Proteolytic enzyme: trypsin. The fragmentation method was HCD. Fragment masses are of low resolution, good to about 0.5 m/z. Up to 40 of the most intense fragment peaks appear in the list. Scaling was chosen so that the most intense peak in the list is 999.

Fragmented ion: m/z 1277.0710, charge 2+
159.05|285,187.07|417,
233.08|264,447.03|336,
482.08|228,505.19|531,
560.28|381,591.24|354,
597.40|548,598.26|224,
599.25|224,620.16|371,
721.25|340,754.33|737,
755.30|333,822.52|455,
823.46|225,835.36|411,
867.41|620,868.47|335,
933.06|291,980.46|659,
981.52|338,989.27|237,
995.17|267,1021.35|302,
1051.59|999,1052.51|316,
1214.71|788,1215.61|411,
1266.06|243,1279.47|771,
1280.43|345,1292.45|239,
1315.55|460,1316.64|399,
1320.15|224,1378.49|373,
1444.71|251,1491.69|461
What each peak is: 505.19 -> y4+; 620.16 -> y5+; 721.25 -> y6+; 835.36 -> y7+; 1021.35 -> y8+; 1279.47 -> y11+; 1378.49 -> y12+; 1491.69 -> y13+; 599.25 -> b6-NH3+; 159.05 -> imm(W); 1280.43 -> y11+ M+1
Top hit: GVENDTPYWLVGNSWNTDWGDK
Chance of being right: 90%
Molecular formula: C115H157N29O38
Precursor mass error: +1.2 ppm
Matched intensity: 28%
Backbone bonds with an ion: 8 of 21
Peptide ends: one end was not made by the enzyme
Residues the ladder does not order: G1-W9, G12-S14, W19-K22